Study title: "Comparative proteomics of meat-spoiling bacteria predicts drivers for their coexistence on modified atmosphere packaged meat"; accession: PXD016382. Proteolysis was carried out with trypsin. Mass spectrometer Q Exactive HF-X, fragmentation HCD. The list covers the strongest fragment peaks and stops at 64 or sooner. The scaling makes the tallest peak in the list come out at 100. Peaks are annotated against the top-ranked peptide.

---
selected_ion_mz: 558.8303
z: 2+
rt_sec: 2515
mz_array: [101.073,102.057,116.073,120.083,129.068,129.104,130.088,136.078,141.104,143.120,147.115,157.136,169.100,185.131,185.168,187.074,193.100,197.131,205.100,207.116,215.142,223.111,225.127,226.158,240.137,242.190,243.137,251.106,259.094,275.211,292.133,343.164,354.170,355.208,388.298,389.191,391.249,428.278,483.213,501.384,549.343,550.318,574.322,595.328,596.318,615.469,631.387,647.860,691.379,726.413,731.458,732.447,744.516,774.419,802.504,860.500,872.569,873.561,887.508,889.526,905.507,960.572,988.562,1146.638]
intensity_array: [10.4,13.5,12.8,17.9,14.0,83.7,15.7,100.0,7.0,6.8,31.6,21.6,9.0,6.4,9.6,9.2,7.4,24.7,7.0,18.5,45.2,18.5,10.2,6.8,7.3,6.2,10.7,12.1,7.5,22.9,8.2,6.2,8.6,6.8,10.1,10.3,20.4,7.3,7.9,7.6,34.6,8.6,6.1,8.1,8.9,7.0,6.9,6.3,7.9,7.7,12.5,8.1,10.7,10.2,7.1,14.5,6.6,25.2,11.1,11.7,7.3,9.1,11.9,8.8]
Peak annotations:
| m/z | ion |
|---|---|
| 101.073 | Imm-Q |
| 102.057 | Imm-E |
| 120.083 | Imm-F |
| 129.104 | y1-H2O |
| 130.088 | y1-NH3 |
| 147.115 | y1 |
| 240.137 | b2-NH3 |
| 550.318 | precursor-NH3(2+) |
| 595.328 | b5-H2O |
| 596.318 | b5-NH3 |
| 731.458 | y6 |
| 860.500 | y7 |
| 988.562 | y8 |
Candidate: KQEINLPFK (90%)
Monoisotopic mass: 1115.6339 Da | Error: +10.9 ppm | Backbone bonds with an ion: 4 of 8 | Source protein: DNA-directed RNA polymerase subunit beta' (rpoC, A0A2R7ZTM7) | Location: 608-616 | Species: Carnobacterium divergens | Neutral mass: 1115.646 Da | Order taken from the database: I4-F8